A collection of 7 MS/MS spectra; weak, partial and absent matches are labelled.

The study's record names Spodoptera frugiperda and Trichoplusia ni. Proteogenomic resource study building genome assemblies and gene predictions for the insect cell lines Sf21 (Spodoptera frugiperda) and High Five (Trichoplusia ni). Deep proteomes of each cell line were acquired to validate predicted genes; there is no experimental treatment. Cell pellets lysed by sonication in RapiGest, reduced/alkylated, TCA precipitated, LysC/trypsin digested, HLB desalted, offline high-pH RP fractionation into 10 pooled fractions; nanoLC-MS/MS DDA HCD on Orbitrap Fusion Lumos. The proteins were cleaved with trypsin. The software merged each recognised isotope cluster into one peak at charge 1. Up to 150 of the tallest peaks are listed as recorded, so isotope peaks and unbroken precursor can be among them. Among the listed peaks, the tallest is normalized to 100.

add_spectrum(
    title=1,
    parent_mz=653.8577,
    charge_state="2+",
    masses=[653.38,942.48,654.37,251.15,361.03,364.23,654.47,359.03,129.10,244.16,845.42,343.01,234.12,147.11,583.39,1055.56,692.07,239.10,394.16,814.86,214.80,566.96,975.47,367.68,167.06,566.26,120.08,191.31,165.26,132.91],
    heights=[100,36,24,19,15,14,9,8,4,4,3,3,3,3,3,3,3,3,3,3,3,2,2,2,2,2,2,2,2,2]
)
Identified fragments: 942.48 [y8] | 251.15 [b2] | 364.23 [b3] | 129.10 [y1-H2O] | 845.42 [y7] | 147.11 [y1] | 1055.56 [y9]
Putative peptide: LHLPPELEETK picked at isotope +1
Conf.: highly likely, 85%
Chemical formula: C59H96N14O19
Theoretical neutral mass: 1304.6976 Da
Share of listed intensity explained: 29%
Backbone bonds with an ion: 4 of 10
Order not shown by the fragments: L1-H2, P5-T10

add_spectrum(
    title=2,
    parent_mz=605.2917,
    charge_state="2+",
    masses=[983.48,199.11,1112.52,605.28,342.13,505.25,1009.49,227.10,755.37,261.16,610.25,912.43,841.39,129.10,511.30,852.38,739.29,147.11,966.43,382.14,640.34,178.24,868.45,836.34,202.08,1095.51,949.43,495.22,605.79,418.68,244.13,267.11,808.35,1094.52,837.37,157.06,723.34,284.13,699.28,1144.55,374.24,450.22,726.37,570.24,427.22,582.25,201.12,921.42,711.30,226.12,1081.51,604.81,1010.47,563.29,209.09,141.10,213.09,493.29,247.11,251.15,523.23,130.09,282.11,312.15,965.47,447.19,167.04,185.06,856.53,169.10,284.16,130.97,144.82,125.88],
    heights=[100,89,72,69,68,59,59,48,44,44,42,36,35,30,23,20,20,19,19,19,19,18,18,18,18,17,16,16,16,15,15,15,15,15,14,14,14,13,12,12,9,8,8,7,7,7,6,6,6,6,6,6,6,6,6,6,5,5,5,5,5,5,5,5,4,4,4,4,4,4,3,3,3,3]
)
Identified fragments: 983.48 [y8] | 199.11 [a2] | 1112.52 [y9] | 342.13 [b3] | 227.10 [b2] | 755.37 [y6] | 261.16 [y2] | 129.10 [y1-H2O] | 511.30 [y4] | 147.11 [y1] | 640.34 [y5] | 868.45 [y7] | 836.34 [b7] | 949.43 [b8] | 495.22 [internal IDEH] | 418.68 [b7²⁺] | 244.13 [y2-NH3] | 267.11 [internal EH] | 808.35 [a7] | 1094.52 [y9-H2O] | 699.28 [b6] | 374.24 [y3] | 570.24 [b5] | 209.09 [b2-H2O] | 493.29 [y4-H2O] | 251.15 [internal HL] | 130.09 [y1-NH3] | 965.47 [y8-H2O]
Putative peptide: PEDIDEHLNK
Conf.: almost certain, 99%
Chemical formula: C51H80N14O20
Theoretical neutral mass: 1208.5673 Da
Share of listed intensity explained: 53%
Backbone bonds with an ion: 9 of 9
Order not shown by the fragments: none

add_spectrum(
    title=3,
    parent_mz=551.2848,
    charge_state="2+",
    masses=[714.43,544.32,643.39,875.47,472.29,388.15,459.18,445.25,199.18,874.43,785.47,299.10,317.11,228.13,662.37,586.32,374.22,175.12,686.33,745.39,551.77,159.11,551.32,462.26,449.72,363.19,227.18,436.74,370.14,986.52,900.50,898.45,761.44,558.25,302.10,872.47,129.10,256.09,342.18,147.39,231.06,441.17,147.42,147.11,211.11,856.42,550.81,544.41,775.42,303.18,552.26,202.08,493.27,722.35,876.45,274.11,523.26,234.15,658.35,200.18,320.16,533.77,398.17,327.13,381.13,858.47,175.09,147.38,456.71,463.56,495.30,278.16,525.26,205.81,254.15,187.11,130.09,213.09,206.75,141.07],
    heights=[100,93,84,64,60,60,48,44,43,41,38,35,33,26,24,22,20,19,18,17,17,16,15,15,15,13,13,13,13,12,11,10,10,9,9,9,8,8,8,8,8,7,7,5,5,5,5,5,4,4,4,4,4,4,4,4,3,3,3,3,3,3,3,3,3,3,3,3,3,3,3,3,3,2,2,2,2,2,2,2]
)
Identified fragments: 714.43 [y7] | 544.32 [y5] | 643.39 [y6] | 388.15 [b4] | 459.18 [b5] | 445.25 [y4] | 785.47 [y8] | 299.10 [b3-H2O] | 317.11 [b3] | 374.22 [y3] | 175.12 [y1] | 370.14 [b4-H2O] | 900.50 [y9] | 558.25 [b6] | 441.17 [b5-H2O] | 303.18 [y2] | 202.08 [b2]
Putative peptide: [Carbamyl]-GTDAAVVAAQR
Conf.: more likely than not, 80%

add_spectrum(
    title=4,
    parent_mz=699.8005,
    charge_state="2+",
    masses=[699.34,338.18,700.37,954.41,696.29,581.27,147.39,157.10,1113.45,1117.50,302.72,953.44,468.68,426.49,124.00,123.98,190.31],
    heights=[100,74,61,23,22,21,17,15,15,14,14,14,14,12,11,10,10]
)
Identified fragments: 338.18 [y2] | 696.29 [y6] | 581.27 [y5] | 157.10 [a2] | 1113.45 [y10] | 953.44 [y9]
Putative peptide: SPTC[Carbamidomethyl]SGLN[Deamidated]AGDYR
Conf.: highly likely, 90%
Chemical formula: C56H87N17O23S
Theoretical neutral mass: 1397.5881 Da
Share of listed intensity explained: 36%
Backbone bonds with an ion: 5 of 12
Order not shown by the fragments: S1-T3, S5-L7, A9-D11, Y12-R13

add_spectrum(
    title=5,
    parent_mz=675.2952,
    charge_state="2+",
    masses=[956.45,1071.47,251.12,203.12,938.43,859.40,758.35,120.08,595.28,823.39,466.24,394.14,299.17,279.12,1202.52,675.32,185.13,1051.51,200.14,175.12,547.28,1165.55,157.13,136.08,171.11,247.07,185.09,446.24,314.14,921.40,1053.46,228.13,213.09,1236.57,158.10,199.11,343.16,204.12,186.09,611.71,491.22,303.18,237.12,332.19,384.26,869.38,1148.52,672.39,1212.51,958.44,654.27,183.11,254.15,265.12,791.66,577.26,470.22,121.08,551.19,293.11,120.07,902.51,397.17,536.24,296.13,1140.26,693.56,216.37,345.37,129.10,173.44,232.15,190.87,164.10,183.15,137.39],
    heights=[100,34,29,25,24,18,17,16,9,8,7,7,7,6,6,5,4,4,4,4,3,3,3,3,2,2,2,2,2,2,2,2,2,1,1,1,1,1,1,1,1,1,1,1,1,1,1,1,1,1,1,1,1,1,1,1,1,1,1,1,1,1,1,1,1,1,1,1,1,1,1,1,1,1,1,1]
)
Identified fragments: 956.45 [y7] | 1071.47 [y8] | 251.12 [a2] | 859.40 [y6] | 758.35 [y5] | 120.08 [imm(F)] | 595.28 [y4] | 466.24 [y3] | 394.14 [b3] | 279.12 [b2] | 1202.52 [y9] | 175.12 [y1] | 136.08 [imm(Y)] | 171.11 [internal PT-CO] | 247.07 [internal MD] | 185.09 [internal DP-CO] | 314.14 [internal DPT] | 1053.46 [y8-H2O] | 213.09 [internal DP] | 158.10 [y1-NH3] | 199.11 [internal PT] | 491.22 [internal PTYE] | 303.18 [y2] | 237.12 [internal TY-CO] | 654.27 [internal PTYEY] | 265.12 [internal TY] | 121.08 [imm(F)+i] | 293.11 [internal YE] | 536.24 [y8²⁺] | 296.13 [internal DPT-H2O]
Putative peptide: FMDPTYEYQR
Conf.: almost certain, 99%
Chemical formula: C61H84N14O19S
Theoretical neutral mass: 1348.5758 Da
Share of listed intensity explained: 70%
Backbone bonds with an ion: 9 of 9
Order not shown by the fragments: none

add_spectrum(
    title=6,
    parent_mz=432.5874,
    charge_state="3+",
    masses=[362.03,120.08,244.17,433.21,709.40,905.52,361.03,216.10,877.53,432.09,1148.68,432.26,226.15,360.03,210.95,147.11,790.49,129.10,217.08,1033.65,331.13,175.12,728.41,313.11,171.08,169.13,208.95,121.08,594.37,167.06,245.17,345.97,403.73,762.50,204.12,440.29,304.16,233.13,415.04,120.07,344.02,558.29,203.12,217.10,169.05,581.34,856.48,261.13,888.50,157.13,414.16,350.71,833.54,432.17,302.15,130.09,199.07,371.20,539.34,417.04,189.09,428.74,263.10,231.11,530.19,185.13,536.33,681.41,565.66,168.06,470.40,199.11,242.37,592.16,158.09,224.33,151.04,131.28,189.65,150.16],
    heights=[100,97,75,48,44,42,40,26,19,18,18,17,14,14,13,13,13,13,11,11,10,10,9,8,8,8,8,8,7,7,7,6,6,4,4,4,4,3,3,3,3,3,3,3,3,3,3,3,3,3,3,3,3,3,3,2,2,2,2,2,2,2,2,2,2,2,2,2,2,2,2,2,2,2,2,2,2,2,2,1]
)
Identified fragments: 120.08 [imm(F)] | 244.17 [y2] | 1148.68 [y10] | 226.15 [y2-H2O] | 147.11 [y1] | 129.10 [y1-H2O] | 1033.65 [y9] | 728.41 [b6] | 121.08 [imm(F)+i] | 245.17 [y2+i] | 440.29 [y4] | 856.48 [b7] | 130.09 [y1-NH3] | 371.20 [internal N[Deamidated]VR] | 428.74 [b7²⁺] | 263.10 [b2]
Putative peptide: FN[Deamidated]VRPIQPVPK
Conf.: almost certain, 98%
Chemical formula: C61H98N16O15
Theoretical neutral mass: 1294.7398 Da
Share of listed intensity explained: 32%
Backbone bonds with an ion: 6 of 10
Order not shown by the fragments: V3-I6, P8-V9

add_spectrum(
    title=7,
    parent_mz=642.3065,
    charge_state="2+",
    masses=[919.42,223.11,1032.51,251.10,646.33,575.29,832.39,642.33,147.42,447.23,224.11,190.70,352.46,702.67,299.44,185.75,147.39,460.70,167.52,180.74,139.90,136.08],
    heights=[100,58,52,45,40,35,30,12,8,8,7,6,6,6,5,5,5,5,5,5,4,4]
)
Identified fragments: 919.42 [y11] | 223.11 [a2] | 1032.51 [y12] | 251.10 [b2] | 646.33 [y8] | 575.29 [y7] | 832.39 [y10] | 447.23 [y5] | 224.11 [a2+i] | 136.08 [imm(Y)]
Putative peptide: SYLSGEAGAGGGTR picked at isotope +1
Conf.: highly likely, 90%
Chemical formula: C52H83N17O21
Theoretical neutral mass: 1281.5949 Da
Share of listed intensity explained: 84%
Backbone bonds with an ion: 6 of 13
Order not shown by the fragments: S1-Y2, G5-E6, G8-A9, G10-R14